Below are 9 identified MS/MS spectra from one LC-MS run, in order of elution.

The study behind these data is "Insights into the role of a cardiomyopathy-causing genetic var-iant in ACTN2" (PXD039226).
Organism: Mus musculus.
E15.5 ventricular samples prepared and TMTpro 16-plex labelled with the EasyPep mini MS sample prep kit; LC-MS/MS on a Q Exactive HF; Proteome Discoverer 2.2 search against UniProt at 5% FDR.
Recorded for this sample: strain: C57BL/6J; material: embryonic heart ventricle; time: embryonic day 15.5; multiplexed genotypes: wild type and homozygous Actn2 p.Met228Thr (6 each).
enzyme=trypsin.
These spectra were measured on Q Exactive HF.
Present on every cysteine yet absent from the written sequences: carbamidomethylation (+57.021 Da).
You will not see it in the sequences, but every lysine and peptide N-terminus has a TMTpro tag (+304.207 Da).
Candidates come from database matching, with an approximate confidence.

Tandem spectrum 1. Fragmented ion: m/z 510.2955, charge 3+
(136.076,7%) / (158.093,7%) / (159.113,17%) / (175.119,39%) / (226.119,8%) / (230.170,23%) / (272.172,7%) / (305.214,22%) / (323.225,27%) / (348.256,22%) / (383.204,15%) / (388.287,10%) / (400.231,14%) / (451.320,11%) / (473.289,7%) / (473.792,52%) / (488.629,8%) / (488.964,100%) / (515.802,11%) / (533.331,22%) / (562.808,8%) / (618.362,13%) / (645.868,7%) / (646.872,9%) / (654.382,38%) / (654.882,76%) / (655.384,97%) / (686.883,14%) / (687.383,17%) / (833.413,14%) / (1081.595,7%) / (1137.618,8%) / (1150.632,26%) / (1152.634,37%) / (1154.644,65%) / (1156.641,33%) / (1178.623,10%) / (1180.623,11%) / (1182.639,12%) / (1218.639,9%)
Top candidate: STM[Oxidation]GKPQR
ID confidence: highly likely
Close rivals: -
Organism: Mus musculus
Ion assignments:
175.119,y(1)
400.231,y(3)
1137.618,y(7)
158.093,y(1)-NH3
383.204,y(3)-NH3
488.964,precursor-CH4SO^3
305.214,tag ion

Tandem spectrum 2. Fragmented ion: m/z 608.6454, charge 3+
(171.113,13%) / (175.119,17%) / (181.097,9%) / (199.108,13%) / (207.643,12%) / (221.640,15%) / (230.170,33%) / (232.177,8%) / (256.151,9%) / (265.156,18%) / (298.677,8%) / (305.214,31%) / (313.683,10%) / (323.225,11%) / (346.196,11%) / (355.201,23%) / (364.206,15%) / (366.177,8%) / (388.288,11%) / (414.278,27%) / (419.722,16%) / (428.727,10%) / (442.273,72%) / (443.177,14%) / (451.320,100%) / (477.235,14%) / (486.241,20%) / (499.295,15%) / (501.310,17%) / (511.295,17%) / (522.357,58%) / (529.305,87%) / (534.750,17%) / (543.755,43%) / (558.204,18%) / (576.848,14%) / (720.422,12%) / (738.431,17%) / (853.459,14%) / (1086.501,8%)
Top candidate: HSPTEDDESAK
ID confidence: almost certain
Close rivals: -
Organism: Mus musculus
Ion assignments:
451.320,y(1)
522.357,y(2)
738.431,y(4)
853.459,y(5)
442.273,b(1)
221.640,b(1)^2
529.305,b(2)
265.156,b(2)^2
313.683,b(3)^2
364.206,b(4)^2
428.727,b(5)^2
486.241,b(6)^2
1086.501,b(7)
543.755,b(7)^2
720.422,y(4)-H2O
511.295,b(2)-H2O
256.151,b(2)-H2O^2
355.201,b(4)-H2O^2
419.722,b(5)-H2O^2
477.235,b(6)-H2O^2
534.750,b(7)-H2O^2
414.278,a(1)
501.310,a(2)
171.113,internal PT-CO
181.097,internal PT-H2O
199.108,internal PT
443.177,internal PTED
558.204,internal PTEDD
305.214,tag ion

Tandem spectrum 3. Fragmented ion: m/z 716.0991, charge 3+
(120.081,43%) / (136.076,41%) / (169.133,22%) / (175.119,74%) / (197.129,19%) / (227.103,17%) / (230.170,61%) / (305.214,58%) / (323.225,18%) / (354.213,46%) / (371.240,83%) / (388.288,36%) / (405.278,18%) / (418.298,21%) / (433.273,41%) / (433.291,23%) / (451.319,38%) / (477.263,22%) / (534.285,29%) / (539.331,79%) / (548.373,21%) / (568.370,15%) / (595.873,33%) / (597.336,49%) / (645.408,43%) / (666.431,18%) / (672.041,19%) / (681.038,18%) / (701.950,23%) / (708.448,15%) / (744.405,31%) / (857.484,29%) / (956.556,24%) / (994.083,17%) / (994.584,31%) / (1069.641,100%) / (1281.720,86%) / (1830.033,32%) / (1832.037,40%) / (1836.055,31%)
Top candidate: QKPDIVLFPEPVR
ID confidence: almost certain
Close rivals: -
Organism: Mus musculus
Ion assignments:
175.119,y(1)
371.240,y(3)
597.336,y(5)
744.405,y(6)
857.484,y(7)
956.556,y(8)
1069.641,y(9)
1281.720,y(11)
433.273,b(1)
433.291,b(2)^2
539.331,b(4)^2
595.873,b(5)^2
645.408,b(6)^2
701.950,b(7)^2
354.213,y(3)-NH3
405.278,a(1)
169.133,internal PV-CO
197.129,internal PV
227.103,internal PE
120.081,imm F
305.214,tag ion

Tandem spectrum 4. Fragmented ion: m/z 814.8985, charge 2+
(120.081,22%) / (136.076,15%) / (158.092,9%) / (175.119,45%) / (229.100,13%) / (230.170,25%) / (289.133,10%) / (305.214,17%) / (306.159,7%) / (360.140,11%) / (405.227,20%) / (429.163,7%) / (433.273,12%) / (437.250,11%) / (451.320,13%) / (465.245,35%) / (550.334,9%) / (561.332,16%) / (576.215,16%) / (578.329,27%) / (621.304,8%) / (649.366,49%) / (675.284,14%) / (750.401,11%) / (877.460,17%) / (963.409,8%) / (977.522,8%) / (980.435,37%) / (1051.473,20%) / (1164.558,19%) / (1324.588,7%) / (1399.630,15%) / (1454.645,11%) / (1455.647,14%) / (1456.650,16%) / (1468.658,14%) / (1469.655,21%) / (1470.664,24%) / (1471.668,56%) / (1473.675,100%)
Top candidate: CLAPMMSEVMR
ID confidence: almost certain
Close rivals: -
Organism: Mus musculus
Ion assignments:
175.119,y(1)
306.159,y(2)
405.227,y(3)
621.304,y(5)
980.435,y(8)
1051.473,y(9)
1164.558,y(10)
465.245,b(1)
578.329,b(2)
649.366,b(3)
877.460,b(5)
158.092,y(1)-NH3
289.133,y(2)-NH3
963.409,y(8)-NH3
437.250,a(1)
550.334,a(2)
229.100,internal PM
360.140,internal PMM
576.215,internal PMMSE
675.284,internal PMMSEV
305.214,tag ion

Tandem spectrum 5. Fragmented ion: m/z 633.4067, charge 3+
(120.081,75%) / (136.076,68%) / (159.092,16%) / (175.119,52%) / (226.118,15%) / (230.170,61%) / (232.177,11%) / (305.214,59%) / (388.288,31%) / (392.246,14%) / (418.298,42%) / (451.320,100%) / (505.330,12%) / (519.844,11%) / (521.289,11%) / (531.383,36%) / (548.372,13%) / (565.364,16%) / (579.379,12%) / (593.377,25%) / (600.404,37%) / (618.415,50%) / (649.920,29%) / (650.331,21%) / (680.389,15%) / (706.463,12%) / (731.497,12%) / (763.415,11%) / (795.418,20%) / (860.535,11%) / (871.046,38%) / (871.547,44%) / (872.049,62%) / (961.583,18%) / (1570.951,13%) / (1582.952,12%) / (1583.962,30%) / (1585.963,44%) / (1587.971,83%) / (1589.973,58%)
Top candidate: SKITFLLQAIR
ID confidence: almost certain
Close rivals: -
Organism: Mus musculus
Ion assignments:
175.119,y(1)
860.535,y(7)
961.583,y(8)
392.246,b(1)
519.844,b(4)^2
593.377,b(5)^2
649.920,b(6)^2
706.463,b(7)^2
120.081,imm F
305.214,tag ion

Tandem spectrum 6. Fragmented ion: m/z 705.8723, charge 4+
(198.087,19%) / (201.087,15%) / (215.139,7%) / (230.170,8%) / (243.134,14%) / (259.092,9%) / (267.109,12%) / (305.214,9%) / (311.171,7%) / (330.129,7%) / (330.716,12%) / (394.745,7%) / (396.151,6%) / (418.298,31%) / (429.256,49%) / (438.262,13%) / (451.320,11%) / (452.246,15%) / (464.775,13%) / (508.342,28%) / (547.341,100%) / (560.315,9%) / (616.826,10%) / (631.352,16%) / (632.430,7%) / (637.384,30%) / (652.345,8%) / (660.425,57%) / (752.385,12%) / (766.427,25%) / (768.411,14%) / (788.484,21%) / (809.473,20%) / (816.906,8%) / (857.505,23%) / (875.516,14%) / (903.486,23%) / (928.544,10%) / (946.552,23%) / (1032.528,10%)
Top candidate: LELQSALEEAEASLEHEEGK
ID confidence: almost certain
Close rivals: -
Ion assignments:
451.320,y(1)
508.342,y(2)
637.384,y(3)
766.427,y(4)
903.486,y(5)
452.246,y(5)^2
1032.528,y(6)
616.826,y(8)^2
652.345,y(9)^2
752.385,y(11)^2
816.906,y(12)^2
418.298,b(1)
547.341,b(2)
660.425,b(3)
788.484,b(4)
875.516,b(5)
946.552,b(6)
857.505,b(5)-H2O
928.544,b(6)-H2O
632.430,a(3)
201.087,internal EA
215.139,internal EL-CO
243.134,internal EL
259.092,internal EE
267.109,internal EH
330.129,internal EEA
396.151,internal EHE
305.214,tag ion

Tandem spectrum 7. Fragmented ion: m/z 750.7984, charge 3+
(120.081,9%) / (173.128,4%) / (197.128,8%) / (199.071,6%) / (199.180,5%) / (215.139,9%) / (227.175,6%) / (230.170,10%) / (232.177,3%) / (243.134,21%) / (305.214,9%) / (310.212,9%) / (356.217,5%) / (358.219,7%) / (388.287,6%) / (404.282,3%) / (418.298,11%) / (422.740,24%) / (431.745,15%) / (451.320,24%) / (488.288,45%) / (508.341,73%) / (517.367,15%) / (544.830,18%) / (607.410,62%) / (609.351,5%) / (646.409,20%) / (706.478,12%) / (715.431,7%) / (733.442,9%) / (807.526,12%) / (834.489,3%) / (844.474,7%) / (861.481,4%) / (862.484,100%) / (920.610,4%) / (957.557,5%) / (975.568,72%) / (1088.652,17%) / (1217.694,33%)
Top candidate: LVESELLEILTVVGK
ID confidence: almost certain
Close rivals: -
Organism: Mus musculus
Ion assignments:
451.320,y(1)
508.341,y(2)
607.410,y(3)
706.478,y(4)
807.526,y(5)
920.610,y(6)
418.298,b(1)
517.367,b(2)
646.409,b(3)
733.442,b(4)
862.484,b(5)
975.568,b(6)
1088.652,b(7)
1217.694,b(8)
715.431,b(4)-H2O
844.474,b(5)-H2O
957.557,b(6)-H2O
834.489,a(5)
197.128,internal LT-H2O
199.180,internal LL-CO
215.139,internal LT
227.175,internal LL
243.134,internal EL
356.217,internal ELL
305.214,tag ion

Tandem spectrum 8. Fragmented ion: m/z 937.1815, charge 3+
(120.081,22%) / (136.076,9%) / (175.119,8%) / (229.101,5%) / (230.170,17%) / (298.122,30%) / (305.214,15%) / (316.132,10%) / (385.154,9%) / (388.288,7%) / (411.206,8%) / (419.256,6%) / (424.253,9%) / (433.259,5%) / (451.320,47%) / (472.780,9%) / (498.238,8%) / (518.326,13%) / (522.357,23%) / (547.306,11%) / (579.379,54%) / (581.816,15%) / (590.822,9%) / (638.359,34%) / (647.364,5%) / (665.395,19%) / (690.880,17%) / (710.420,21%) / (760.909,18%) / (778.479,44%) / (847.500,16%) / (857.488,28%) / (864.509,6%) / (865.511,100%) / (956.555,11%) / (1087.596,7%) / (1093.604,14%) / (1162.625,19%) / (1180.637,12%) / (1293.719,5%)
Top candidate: NVFLSPMSISSALAMVFMGAK
ID confidence: almost certain
Close rivals: -
Ion assignments:
451.320,y(1)
522.357,y(2)
579.379,y(3)
710.420,y(4)
857.488,y(5)
956.555,y(6)
1087.596,y(7)
419.256,b(1)
518.326,b(2)
665.395,b(3)
778.479,b(4)
865.511,b(5)
1093.604,b(7)
1180.637,b(8)
1293.719,b(9)
847.500,b(5)-H2O
1162.625,b(8)-H2O
229.101,internal PM
298.122,internal SPM-H2O
316.132,internal SPM
120.081,imm F
305.214,tag ion

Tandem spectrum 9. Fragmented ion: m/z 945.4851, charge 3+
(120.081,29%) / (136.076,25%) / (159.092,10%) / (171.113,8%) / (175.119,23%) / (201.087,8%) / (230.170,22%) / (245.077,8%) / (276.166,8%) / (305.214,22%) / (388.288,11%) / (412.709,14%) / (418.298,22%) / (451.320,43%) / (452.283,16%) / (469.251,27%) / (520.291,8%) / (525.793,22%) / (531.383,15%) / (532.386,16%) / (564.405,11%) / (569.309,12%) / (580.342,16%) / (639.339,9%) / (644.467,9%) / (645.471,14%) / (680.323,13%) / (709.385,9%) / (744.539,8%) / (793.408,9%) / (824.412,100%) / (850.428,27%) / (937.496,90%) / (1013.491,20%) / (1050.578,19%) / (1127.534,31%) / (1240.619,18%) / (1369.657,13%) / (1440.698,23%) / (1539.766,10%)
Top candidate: FQEDLISSAVAELNYGLCLMTR
ID confidence: almost certain
Close rivals: -
Organism: Mus musculus
Ion assignments:
175.119,y(1)
276.166,y(2)
520.291,y(4)
680.323,y(5)
793.408,y(6)
850.428,y(7)
1013.491,y(8)
1127.534,y(9)
1240.619,y(10)
1369.657,y(11)
1440.698,y(12)
1539.766,y(13)
452.283,b(1)
580.342,b(2)
709.385,b(3)
824.412,b(4)
937.496,b(5)
1050.578,b(6)
171.113,internal AV
201.087,internal AE
245.077,internal ED
120.081,imm F
136.076,imm Y
305.214,tag ion